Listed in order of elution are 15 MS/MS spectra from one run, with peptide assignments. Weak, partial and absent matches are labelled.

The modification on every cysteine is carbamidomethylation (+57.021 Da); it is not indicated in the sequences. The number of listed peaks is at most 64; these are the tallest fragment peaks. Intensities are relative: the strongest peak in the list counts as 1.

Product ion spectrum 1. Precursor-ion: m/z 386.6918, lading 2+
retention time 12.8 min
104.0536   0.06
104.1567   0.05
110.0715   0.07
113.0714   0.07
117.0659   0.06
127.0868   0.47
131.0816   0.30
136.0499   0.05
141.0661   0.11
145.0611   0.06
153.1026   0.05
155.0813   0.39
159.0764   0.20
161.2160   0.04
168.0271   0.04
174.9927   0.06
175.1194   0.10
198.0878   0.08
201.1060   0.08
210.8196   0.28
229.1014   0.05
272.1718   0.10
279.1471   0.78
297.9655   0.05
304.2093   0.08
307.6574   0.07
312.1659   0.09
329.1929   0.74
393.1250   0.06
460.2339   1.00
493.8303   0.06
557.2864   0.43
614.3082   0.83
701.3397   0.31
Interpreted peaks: 460.2339 = y4+, 614.3082 = y6+, 279.1471 = y5++, 329.1929 = y3+, 127.0868 = int. GP-CO, 557.2864 = y5+, 155.0813 = int. GP, 701.3397 = y7+, 131.0816 = a2+, 159.0764 = b2+, 141.0661 = b2-H2O+, 175.1194 = y1+, 272.1718 = y2+, 312.1659 = y3-NH3+, 198.0878 = b3-H2O+, 201.1060 = int. PM-CO, 307.6574 = y6++, 117.0659 = int. SG-CO, 145.0611 = int. SG, 104.0536 = M immonium, 229.1014 = int. PM
Plausible peptides: {"ASGPMGPR": 0.99}
Theoretical neutral mass: 771.3698 Da
Specificity: one end was not made by the enzyme

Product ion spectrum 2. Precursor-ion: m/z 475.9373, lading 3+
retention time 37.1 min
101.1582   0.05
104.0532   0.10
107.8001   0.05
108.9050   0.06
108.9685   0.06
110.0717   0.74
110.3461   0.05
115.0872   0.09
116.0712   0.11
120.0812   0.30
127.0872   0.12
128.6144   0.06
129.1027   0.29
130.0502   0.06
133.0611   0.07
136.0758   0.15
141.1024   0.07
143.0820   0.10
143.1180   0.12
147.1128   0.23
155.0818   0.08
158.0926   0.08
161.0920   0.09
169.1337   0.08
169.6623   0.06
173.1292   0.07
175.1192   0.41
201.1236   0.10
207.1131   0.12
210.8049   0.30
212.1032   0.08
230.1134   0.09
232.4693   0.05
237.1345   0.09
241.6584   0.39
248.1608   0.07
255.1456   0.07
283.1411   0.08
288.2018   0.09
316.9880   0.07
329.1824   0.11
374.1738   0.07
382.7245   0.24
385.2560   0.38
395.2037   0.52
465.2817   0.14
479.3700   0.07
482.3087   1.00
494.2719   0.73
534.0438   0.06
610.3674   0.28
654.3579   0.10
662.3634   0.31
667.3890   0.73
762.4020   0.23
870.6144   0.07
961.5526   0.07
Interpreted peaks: 482.3087 = y4+, 110.0717 = H immonium, 667.3890 = y7+, 494.2719 = b5+, 395.2037 = b4+, 175.1192 = y1+, 241.6584 = y4++, 385.2560 = y3+, 662.3634 = b7+, 610.3674 = y6+, 382.7245 = y8++, 465.2817 = y4-NH3+, 127.0872 = int. PG-CO, 237.1345 = int. VH, 288.2018 = y2+, 158.0926 = y1-NH3+, 283.1411 = int. APGG, 155.0818 = int. PG, 212.1032 = int. PGG
Plausible peptides: {"SAVHVPAPGGAPPIR": 0.99}
Theoretical neutral mass: 1424.7888 Da
Specificity: one end was not made by the enzyme

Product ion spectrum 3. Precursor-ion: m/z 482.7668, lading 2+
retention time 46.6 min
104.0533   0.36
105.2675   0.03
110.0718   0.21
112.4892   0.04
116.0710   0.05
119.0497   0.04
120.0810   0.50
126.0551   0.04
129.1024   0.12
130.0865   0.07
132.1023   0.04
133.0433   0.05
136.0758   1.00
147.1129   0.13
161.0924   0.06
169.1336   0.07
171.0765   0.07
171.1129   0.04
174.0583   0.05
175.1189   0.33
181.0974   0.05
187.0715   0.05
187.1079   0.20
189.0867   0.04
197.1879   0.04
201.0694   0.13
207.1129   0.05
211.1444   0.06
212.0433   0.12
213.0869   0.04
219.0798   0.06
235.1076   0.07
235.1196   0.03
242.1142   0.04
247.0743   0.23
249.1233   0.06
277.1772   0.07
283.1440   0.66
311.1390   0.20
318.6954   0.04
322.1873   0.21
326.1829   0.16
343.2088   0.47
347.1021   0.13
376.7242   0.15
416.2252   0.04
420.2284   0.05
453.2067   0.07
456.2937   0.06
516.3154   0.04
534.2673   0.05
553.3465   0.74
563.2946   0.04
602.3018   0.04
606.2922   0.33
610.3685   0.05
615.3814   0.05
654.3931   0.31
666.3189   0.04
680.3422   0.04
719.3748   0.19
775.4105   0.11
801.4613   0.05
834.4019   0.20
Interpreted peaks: 136.0758 = Y immonium, 553.3465 = y5+, 283.1440 = a2+, 120.0810 = F immonium, 343.2088 = y3+, 175.1189 = y1+, 654.3931 = y6+, 311.1390 = b2+, 719.3748 = b6+, 326.1829 = y3-NH3+, 277.1772 = y5++, 211.1444 = int. PI, 456.2937 = y4+, 249.1233 = int. FT, 801.4613 = y7+, 318.6954 = y6-H2O++
Plausible peptides: {"YFTPIPAR": 0.99}
Theoretical neutral mass: 963.5178 Da
Specificity: one end was not made by the enzyme

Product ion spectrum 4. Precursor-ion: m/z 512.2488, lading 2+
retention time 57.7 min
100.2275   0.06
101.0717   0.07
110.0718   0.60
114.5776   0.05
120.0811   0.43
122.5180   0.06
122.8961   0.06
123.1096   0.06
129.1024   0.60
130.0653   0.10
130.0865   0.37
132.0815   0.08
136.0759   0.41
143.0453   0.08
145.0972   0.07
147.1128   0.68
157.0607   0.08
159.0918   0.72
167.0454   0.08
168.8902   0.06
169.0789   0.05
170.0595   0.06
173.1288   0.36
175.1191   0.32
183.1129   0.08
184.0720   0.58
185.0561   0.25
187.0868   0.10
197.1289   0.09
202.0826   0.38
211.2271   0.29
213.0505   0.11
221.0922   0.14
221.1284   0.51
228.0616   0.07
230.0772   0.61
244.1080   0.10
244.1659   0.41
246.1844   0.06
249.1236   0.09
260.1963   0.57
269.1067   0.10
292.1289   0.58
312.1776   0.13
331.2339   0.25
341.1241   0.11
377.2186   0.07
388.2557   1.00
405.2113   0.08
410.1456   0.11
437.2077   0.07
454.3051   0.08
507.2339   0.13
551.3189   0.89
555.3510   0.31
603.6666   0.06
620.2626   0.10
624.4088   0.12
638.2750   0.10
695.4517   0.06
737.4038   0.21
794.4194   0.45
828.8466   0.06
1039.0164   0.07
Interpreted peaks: 388.2557 = y4+, 551.3189 = y5+, 159.0918 = W immonium, 147.1128 = y1+, 230.0772 = b2+, 129.1024 = y1-H2O+, 292.1289 = int. YGA, 260.1963 = y2+, 794.4194 = y7+, 136.0759 = Y immonium, 202.0826 = a2+, 130.0865 = y1-NH3+, 331.2339 = y3+, 737.4038 = y6+, 221.0922 = int. YG, 213.0505 = b2-NH3+, 244.1080 = int. GW, 405.2113 = int. YGAL
Plausible peptides: {"NDGWYGALK": 0.99}
Theoretical neutral mass: 1022.4821 Da
Specificity: one end was not made by the enzyme

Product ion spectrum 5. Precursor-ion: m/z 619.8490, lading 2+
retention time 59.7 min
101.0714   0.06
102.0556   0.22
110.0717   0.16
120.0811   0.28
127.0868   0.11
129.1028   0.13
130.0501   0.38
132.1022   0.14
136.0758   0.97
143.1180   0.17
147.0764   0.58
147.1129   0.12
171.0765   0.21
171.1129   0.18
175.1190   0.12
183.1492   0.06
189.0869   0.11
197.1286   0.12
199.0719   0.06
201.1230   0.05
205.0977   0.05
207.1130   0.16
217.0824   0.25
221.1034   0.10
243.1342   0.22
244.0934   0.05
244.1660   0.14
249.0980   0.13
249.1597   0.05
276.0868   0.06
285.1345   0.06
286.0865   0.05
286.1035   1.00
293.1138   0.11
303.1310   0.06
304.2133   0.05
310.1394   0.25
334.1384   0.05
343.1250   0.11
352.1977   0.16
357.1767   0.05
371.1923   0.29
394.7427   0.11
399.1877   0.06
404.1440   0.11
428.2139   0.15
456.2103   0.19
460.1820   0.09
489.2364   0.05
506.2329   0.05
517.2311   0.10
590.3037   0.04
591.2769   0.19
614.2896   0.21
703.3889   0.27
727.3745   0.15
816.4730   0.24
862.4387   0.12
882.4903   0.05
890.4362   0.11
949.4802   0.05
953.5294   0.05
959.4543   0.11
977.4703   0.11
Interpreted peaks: 136.0758 = Y immonium, 147.0764 = y1+, 130.0501 = y1-NH3+, 703.3889 = b6+, 310.1394 = y2+, 816.4730 = b7+, 110.0717 = H immonium, 352.1977 = b6++, 293.1138 = y2-NH3+, 101.0714 = Q immonium, 183.1492 = a2+, 590.3037 = int. PINHQ
Plausible peptides: {"LPINHQIIYQ": 0.55}

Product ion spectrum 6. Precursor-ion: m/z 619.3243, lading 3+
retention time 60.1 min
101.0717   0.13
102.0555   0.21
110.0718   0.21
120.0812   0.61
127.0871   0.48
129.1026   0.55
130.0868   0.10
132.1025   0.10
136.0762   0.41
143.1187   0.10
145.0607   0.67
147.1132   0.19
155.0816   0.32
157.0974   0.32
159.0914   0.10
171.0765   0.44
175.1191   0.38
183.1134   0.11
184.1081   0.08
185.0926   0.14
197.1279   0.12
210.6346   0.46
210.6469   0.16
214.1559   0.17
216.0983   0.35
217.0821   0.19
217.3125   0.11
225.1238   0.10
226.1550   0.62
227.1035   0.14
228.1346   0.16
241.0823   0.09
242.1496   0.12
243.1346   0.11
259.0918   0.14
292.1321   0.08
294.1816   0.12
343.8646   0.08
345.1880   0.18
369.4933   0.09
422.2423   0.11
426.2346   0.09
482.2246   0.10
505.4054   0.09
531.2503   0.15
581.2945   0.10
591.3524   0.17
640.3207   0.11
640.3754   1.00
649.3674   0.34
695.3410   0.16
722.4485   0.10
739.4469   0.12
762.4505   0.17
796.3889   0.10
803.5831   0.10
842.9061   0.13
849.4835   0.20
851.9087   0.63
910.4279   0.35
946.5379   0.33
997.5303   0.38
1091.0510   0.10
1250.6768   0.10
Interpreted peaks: 145.0607 = b2+, 120.0812 = F immonium, 129.1026 = y1-H2O+, 216.0983 = b3+, 910.4279 = b9+, 649.3674 = y5+, 946.5379 = y8+, 102.0555 = E immonium, 849.4835 = y7+, 147.1132 = y1+, 762.4505 = y6+, 695.3410 = int. PKPEEN, 101.0717 = Q immonium, 294.1816 = y2+, 422.2423 = y3+, 581.2945 = int. PKPEE, 796.3889 = b8+, 130.0868 = y1-NH3+
Plausible peptides: {"SGAPKPEENPSLNIQFK": 0.99}
Theoretical neutral mass: 1854.9476 Da
Specificity: one end was not made by the enzyme

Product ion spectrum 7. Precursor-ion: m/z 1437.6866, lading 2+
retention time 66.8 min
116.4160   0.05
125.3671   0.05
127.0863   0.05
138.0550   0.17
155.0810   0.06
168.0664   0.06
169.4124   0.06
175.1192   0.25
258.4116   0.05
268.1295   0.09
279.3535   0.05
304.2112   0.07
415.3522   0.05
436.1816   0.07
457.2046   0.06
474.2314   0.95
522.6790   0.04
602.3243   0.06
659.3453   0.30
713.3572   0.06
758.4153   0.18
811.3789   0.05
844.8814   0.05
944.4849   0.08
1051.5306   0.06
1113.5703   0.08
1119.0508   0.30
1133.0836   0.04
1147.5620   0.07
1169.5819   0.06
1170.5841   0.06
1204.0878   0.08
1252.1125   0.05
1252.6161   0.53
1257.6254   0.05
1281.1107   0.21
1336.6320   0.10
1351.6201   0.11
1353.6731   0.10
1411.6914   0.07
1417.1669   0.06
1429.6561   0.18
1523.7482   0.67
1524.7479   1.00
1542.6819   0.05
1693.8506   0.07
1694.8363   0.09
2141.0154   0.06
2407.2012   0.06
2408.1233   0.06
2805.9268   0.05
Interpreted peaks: 1524.7479 = y16+ isotope, 474.2314 = y4+, 1523.7482 = y16+, 659.3453 = y6+, 175.1192 = y1+, 758.4153 = y7+, 1351.6201 = b14+, 1336.6320 = y14-NH3+, 1353.6731 = y14+, 268.1295 = int. GPP[Oxidation], 944.4849 = y9+, 1693.8506 = y18+, 457.2046 = y4-NH3+, 602.3243 = y5+, 155.0810 = int. GP, 1170.5841 = y12+ isotope, 1169.5819 = y12+, 1252.1125 = y26++, 127.0863 = int. GP-CO
Plausible peptides: {"GEQGPP[Oxidation]GPP[Oxidation]GFQGLP[Oxidation]GPSGPAGEVGKP[Oxidation]GER": 0.30}

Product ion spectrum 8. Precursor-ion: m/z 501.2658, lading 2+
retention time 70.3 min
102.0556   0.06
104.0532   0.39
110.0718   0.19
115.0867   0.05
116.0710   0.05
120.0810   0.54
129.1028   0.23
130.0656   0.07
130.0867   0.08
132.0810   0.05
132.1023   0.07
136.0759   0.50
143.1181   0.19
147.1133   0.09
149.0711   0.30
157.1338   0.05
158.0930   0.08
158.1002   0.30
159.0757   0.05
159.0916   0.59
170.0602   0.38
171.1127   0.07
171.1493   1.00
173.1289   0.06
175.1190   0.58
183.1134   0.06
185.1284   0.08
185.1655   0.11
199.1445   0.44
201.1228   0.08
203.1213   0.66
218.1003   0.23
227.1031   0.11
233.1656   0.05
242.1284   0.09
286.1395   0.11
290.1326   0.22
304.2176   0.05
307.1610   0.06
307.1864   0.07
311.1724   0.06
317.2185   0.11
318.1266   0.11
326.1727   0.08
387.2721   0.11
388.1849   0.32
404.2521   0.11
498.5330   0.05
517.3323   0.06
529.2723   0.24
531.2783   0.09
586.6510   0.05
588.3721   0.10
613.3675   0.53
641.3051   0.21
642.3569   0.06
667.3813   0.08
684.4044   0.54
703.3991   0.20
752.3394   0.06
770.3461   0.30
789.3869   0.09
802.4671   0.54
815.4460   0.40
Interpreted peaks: 159.0916 = W immonium, 175.1190 = y1+, 684.4044 = y6+, 613.3675 = y5+, 815.4460 = y7+, 104.0532 = M immonium, 290.1326 = a2+, 318.1266 = b2+, 387.2721 = y3+, 158.0930 = y1-NH3+, 326.1727 = int. PEV, 667.3813 = y6-NH3+, 307.1864 = y5++, 102.0556 = E immonium
Plausible peptides: {"WMAPEVLR": 0.50, "WMAPEVIR": 0.50}

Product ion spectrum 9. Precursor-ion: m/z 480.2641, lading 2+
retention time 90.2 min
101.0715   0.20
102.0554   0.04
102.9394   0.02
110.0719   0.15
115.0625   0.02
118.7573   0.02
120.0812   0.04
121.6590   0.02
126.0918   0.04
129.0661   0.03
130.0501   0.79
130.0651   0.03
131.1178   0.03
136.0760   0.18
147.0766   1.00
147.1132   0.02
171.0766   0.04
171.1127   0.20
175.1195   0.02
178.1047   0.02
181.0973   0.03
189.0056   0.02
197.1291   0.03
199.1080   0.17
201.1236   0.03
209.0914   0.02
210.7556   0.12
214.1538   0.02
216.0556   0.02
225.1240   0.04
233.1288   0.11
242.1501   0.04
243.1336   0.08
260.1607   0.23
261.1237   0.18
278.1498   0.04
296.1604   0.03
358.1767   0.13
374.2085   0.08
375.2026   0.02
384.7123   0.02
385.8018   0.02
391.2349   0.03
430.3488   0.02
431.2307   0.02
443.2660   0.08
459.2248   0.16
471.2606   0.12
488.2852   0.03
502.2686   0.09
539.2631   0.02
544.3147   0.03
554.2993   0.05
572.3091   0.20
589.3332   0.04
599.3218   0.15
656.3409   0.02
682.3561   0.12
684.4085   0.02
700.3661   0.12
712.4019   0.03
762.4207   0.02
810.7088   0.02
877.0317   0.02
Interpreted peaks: 147.0766 = y1+, 130.0501 = y1-NH3+, 260.1607 = y2+, 171.1127 = a2+, 572.3091 = b5+, 101.0715 = Q immonium, 261.1237 = int. PY, 136.0760 = Y immonium, 199.1080 = b2+, 459.2248 = b4+, 599.3218 = int. PPYLQ, 358.1767 = int. PPY, 682.3561 = b6-H2O+, 471.2606 = prec-H2O++, 700.3661 = b6+, 233.1288 = int. PY-CO, 502.2686 = int. PYLQ, 243.1336 = y2-NH3+, 374.2085 = int. PYL, 554.2993 = b5-H2O+, 278.1498 = b3-H2O+, 242.1501 = y2-H2O+, 129.0661 = y1-H2O+, 181.0973 = b2-H2O+, 544.3147 = a5+, 296.1604 = b3+, 712.4019 = int. PPYLQL, 431.2307 = a4+
Plausible peptides: {"TPPYLQLQ": 0.99}
Theoretical neutral mass: 958.5124 Da
Specificity: one end was not made by the enzyme

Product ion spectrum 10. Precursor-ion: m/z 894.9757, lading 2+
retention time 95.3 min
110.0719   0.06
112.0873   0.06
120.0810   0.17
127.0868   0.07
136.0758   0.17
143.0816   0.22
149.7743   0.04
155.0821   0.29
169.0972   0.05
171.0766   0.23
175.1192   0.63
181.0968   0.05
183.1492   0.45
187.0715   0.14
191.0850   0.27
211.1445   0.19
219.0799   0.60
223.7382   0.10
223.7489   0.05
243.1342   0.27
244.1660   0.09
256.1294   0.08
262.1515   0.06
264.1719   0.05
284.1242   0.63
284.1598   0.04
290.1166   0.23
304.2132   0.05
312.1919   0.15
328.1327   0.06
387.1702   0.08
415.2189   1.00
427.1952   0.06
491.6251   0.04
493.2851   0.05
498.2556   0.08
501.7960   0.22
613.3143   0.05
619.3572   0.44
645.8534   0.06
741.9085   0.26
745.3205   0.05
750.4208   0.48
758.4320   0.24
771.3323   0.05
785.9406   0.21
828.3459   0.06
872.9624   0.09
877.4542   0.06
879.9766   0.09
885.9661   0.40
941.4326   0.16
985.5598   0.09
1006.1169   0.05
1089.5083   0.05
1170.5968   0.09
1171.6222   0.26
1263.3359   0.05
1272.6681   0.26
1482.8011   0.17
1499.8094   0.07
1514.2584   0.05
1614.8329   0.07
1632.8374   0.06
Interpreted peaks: 175.1192 = y1+, 219.0799 = b2+, 750.4208 = y13++, 183.1492 = int. PI-CO, 619.3572 = y5+, 885.9661 = prec-H2O++, 191.0850 = a2+, 741.9085 = y13-NH3++, 1171.6222 = y10-NH3+, 1272.6681 = y11-NH3+, 758.4320 = y6-NH3+, 290.1166 = b3+, 501.7960 = y8++, 785.9406 = y14++, 211.1445 = int. PI, 120.0810 = F immonium, 1482.8011 = y13-NH3+, 312.1919 = int. PIT, 187.0715 = int. GE, 985.5598 = y8-NH3+, 1170.5968 = b11+, 498.2556 = int. PITGE, 387.1702 = b4+, 1614.8329 = b15+, 262.1515 = y2+, 112.0873 = R-NH3 immonium, 493.2851 = y8-NH3++, 169.0972 = int. AP
Plausible peptides: {"SMAPITGENIRPFISR": 0.90}
Theoretical neutral mass: 1787.9352 Da
Specificity: one end was not made by the enzyme

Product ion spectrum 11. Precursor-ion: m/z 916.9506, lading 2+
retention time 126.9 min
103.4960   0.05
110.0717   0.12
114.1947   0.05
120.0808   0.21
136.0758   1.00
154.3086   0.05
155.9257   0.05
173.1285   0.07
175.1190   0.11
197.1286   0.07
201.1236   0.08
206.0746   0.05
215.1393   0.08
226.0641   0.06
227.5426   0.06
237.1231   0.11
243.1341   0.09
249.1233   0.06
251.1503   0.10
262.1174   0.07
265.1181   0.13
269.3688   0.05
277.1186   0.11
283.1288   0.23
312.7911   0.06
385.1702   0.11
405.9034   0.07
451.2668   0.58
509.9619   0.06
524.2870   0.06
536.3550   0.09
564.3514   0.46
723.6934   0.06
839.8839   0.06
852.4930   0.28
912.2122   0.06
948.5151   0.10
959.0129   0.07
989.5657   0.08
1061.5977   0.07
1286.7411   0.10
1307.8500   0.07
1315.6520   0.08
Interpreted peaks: 136.0758 = Y immonium, 451.2668 = b4+, 564.3514 = b5+, 283.1288 = y2+, 265.1181 = y2-H2O+, 110.0717 = H immonium, 385.1702 = int. PSAE, 948.5151 = b9+, 251.1503 = int. LH, 243.1341 = int. EL, 536.3550 = a5+, 215.1393 = int. EL-CO, 201.1236 = b2+, 1061.5977 = b10+, 173.1285 = a2+
Plausible peptides: {"SILHIPSAELEDSGTYT": 0.90}
Theoretical neutral mass: 1831.8840 Da
Specificity: one end was not made by the enzyme

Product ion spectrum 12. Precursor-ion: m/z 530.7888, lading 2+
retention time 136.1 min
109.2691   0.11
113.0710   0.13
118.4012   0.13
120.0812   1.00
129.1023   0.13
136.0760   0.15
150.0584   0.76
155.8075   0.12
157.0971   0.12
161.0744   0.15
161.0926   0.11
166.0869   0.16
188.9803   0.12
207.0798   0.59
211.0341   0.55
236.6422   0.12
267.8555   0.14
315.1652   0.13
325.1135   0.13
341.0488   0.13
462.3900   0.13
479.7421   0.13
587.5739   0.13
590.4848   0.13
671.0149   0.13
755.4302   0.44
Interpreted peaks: 150.0584 = y1+, 207.0798 = y2+, 755.4302 = b7+, 315.1652 = b3+
Plausible peptides: {"KADILDVVGM": 0.85}
Theoretical neutral mass: 1059.5634 Da
Specificity: one end was not made by the enzyme

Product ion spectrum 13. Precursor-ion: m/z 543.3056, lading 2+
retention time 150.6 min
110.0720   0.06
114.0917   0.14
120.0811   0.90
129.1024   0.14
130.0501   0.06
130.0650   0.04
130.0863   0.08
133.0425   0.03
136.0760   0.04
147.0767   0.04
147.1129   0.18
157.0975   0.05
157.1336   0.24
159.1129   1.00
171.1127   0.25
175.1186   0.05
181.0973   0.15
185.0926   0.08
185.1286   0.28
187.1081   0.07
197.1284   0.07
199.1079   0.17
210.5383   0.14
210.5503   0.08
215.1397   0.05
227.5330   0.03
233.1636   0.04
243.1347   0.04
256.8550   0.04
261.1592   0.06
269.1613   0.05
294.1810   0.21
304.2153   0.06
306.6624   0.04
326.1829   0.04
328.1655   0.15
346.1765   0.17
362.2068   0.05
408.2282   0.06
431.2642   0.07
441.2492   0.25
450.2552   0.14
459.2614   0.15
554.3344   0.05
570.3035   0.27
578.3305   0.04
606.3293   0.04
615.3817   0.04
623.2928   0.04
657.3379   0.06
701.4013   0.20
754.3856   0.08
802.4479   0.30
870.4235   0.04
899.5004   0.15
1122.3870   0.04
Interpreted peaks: 159.1129 = a2+, 120.0811 = F immonium, 802.4479 = y6+, 441.2492 = y3+, 171.1127 = int. PT-CO, 294.1810 = y2+, 701.4013 = y5+, 147.1129 = y1+, 199.1079 = int. PT, 346.1765 = int. PTF, 899.5004 = y7+, 181.0973 = int. PT-H2O, 459.2614 = int. PTFL, 328.1655 = int. PTF-H2O, 129.1024 = y1-H2O+, 450.2552 = y7++, 130.0863 = y1-NH3+, 187.1081 = b2+, 197.1284 = int. VP, 408.2282 = int. FLF, 261.1592 = int. FL, 554.3344 = y4+, 362.2068 = int. TFL, 606.3293 = int. PTFLF, 233.1636 = int. FL-CO
Plausible peptides: {"SVPTFLFFK": 0.99}
Theoretical neutral mass: 1084.5957 Da
Specificity: one end was not made by the enzyme

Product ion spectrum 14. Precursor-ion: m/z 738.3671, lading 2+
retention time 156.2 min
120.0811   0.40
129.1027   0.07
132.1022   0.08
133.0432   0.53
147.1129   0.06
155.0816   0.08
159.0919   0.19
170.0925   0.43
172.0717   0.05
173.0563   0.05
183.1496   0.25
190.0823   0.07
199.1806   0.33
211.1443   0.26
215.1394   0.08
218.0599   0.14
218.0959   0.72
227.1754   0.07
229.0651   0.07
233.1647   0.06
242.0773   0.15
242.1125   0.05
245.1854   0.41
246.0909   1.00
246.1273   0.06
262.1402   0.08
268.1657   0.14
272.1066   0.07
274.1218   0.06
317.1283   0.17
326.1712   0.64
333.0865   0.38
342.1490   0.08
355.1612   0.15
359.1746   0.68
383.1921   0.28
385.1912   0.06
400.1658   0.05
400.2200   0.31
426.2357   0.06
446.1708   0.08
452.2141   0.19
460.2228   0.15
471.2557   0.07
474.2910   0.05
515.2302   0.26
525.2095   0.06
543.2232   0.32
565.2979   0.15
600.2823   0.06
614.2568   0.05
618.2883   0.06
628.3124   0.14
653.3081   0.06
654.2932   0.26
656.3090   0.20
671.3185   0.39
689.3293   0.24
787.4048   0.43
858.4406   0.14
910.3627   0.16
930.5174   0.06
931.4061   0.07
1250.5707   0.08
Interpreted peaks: 246.0909 = b2+, 218.0959 = a2+, 359.1746 = b3+, 326.1712 = int. PLD, 133.0432 = C(cam) immonium, 787.4048 = y7+, 245.1854 = y2+, 671.3185 = b7-H2O+, 333.0865 = int. DGC, 543.2232 = int. PLDGC, 383.1921 = int. PLDG, 689.3293 = b7+, 656.3090 = int. PLDGCI, 460.2228 = b4+, 858.4406 = y8+, 342.1490 = b3-NH3+, 132.1022 = y1+, 446.1708 = int. LDGC, 227.1754 = y2-H2O+, 229.0651 = b2-NH3+, 618.2883 = b6+, 600.2823 = b6-H2O+
Plausible peptides: {"NMITGTAPLDGCIL": 0.99}
Theoretical neutral mass: 1474.7160 Da
Specificity: one end was not made by the enzyme

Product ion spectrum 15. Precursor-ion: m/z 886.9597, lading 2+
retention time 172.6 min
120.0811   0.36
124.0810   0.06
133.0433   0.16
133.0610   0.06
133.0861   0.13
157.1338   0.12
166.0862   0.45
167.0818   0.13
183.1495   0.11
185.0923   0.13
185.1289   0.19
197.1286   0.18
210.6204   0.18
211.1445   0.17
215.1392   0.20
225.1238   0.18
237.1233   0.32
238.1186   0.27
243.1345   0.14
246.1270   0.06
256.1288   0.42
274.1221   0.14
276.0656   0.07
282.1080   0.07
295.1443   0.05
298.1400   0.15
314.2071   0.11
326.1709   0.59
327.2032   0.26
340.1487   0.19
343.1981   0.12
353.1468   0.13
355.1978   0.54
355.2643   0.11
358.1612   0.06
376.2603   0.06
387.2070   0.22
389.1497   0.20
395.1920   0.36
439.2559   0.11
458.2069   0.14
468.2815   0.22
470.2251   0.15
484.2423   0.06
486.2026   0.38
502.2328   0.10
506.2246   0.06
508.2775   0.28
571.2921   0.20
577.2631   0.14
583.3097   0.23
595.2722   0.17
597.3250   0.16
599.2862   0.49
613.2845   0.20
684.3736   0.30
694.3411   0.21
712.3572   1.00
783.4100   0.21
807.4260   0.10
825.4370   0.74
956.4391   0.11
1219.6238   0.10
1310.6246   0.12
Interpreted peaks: 712.3572 = b7+, 825.4370 = b8+, 326.1709 = int. LDP, 355.1978 = int. PSAV, 599.2862 = int. PLDCL, 166.0862 = y1+, 256.1288 = int. PSA, 486.2026 = int. PLDC, 120.0811 = F immonium, 237.1233 = y2+, 238.1186 = int. PSA-H2O, 387.2070 = int. CLL, 468.2815 = int. PSAVL, 694.3411 = b7-H2O+, 215.1392 = a2+, 613.2845 = b6+, 389.1497 = int. LDC, 340.1487 = b3-H2O+, 225.1238 = b2-H2O+, 595.2722 = b6-H2O+, 133.0433 = C(cam) immonium, 243.1345 = b2+, 1310.6246 = b12+, 439.2559 = int. LPLD, 502.2328 = int. LDCL, 807.4260 = b8-H2O+, 358.1612 = b3+
Plausible peptides: {"ELDPSAVLPLDCLLAF": 0.99}
Theoretical neutral mass: 1771.9066 Da
Specificity: one end was not made by the enzyme

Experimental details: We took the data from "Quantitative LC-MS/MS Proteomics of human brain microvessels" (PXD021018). Sample source (organism): Homo sapiens. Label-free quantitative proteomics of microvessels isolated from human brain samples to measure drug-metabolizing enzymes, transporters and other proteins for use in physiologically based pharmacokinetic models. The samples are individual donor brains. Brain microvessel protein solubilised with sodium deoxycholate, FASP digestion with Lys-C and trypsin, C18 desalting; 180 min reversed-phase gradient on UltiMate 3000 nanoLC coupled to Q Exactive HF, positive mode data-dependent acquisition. The protease used was trypsin. The mass spectrometer used was Q Exactive HF, with HCD as the fragmentation method.